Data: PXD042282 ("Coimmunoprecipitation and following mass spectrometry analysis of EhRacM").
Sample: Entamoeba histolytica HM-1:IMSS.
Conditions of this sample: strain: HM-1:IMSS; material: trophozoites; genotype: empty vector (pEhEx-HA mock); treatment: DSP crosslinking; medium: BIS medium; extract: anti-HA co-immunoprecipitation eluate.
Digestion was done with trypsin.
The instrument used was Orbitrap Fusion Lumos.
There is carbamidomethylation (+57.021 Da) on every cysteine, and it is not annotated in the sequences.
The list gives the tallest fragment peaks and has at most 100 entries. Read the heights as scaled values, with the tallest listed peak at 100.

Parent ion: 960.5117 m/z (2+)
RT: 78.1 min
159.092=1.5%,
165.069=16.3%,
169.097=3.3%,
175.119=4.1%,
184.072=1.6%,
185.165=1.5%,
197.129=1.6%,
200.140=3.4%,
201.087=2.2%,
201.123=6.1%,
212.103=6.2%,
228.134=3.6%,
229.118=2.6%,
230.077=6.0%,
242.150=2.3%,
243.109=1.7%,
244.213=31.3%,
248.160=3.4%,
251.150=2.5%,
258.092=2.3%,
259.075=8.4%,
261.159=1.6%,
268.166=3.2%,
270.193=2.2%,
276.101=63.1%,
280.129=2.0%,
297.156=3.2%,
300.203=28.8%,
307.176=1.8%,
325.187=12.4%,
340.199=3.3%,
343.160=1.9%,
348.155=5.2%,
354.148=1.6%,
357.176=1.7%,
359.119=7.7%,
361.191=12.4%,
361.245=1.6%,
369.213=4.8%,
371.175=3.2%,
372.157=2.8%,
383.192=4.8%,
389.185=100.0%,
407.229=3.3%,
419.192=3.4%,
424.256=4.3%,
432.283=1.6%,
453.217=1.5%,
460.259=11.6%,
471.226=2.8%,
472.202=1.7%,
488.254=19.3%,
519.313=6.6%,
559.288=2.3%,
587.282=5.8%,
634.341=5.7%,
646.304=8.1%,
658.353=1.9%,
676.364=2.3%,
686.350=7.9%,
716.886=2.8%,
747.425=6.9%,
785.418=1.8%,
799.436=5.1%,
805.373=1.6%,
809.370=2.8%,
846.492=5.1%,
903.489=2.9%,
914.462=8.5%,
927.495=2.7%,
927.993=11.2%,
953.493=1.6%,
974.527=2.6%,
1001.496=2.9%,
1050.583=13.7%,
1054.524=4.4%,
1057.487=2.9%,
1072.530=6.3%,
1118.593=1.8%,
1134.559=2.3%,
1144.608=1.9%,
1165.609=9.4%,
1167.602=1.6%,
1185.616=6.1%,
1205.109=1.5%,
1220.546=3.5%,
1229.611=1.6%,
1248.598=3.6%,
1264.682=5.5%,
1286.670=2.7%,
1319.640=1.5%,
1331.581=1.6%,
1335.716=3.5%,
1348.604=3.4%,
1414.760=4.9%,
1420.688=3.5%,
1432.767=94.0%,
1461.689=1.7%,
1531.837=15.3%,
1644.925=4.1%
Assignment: M[Oxidation]QIVPAVDGFVIDSAITK 0.99
Modified residues: oxidation on M1; Formula: C86H142N20O27S; Theoretical neutral mass: 1919.0074 Da; Share of listed intensity explained: 64%; Backbone bonds with an ion: 14 of 17; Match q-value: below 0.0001; Protein match: Actin, putative (EHI_048630, C4M2X6); Organism: Entamoeba histolytica; Observed mass: 1919.009 Da
Fragment assignments: {"169.097": "int PA", "197.129": "int VP", "201.123": "int ID-CO", "212.103": "b2-CH4SO", "229.118": "int ID", "242.150": "int QI", "248.160": "y2", "258.092": "b2-H2O", "259.075": "b2-NH3", "268.166": "int VPA", "276.101": "b2", "325.187": "b3-CH4SO", "343.160": "int AVDG", "361.191": "a3", "361.245": "y3", "371.175": "b3-H2O", "372.157": "b3-NH3", "383.192": "int PAVD", "389.185": "b3", "419.192": "int VDGF", "424.256": "b4-CH4SO", "432.283": "y4", "460.259": "a4", "471.226": "b4-NH3", "488.254": "b4", "519.313": "y5", "587.282": "int PAVDGF", "634.341": "y6", "716.886": "y14++", "747.425": "y7", "846.492": "y8", "1050.583": "y10", "1165.609": "y11", "1264.682": "y12", "1286.670": "b12", "1335.716": "y13", "1414.760": "y14-H2O", "1432.767": "y14", "1531.837": "y15", "1644.925": "y16"}
Likely co-fragmented peptide: EAFLIQYTFYPEGSEK, charge 2, m/z 961.46; its peaks: b2 201.087, b3 348.155, y6 646.304, y7 809.370, y9 1057.487, y10 1220.546, y11 1348.604, y12 1461.689